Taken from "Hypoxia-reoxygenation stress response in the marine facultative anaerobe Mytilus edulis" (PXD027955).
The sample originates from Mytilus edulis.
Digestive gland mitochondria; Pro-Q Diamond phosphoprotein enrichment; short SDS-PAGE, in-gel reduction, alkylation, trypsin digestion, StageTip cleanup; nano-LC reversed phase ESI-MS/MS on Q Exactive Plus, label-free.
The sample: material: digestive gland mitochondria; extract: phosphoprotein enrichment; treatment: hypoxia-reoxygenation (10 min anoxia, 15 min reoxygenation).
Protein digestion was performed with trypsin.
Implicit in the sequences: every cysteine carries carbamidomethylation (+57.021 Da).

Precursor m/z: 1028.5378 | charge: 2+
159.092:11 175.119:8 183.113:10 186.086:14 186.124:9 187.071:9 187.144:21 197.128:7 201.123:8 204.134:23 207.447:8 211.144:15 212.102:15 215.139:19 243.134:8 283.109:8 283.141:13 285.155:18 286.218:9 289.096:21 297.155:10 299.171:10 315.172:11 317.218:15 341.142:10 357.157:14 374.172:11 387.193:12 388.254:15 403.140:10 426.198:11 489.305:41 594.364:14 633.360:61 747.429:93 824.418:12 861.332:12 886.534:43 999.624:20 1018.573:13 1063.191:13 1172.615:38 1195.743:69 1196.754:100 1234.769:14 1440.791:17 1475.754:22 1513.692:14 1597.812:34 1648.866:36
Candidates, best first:
- GLCGACNQPVIGQVITALGK: 90%
Theoretical neutral mass: 2055.0605 Da | Precursor mass error: +0.3 ppm | Explained intensity: 40% | Source protein: PXN (MEDL_15330, A0A8S3R120) | Species: Mytilus edulis | Order not shown by the fragments: G1-Q8, P9-V10, G12-I15, G19-K20
Peak identities:
y2: 204.134
y3: 317.218
y4: 388.254
y5: 489.305
y9: 886.534
y10: 999.624
y12: 1195.743
b8: 861.332
y2-H2O: 186.124
int GQV: 285.155
int CGA: 289.096
int IGQ: 299.171
int CNQ: 403.140
int PVIGQV: 594.364
y12 isotope: 1196.754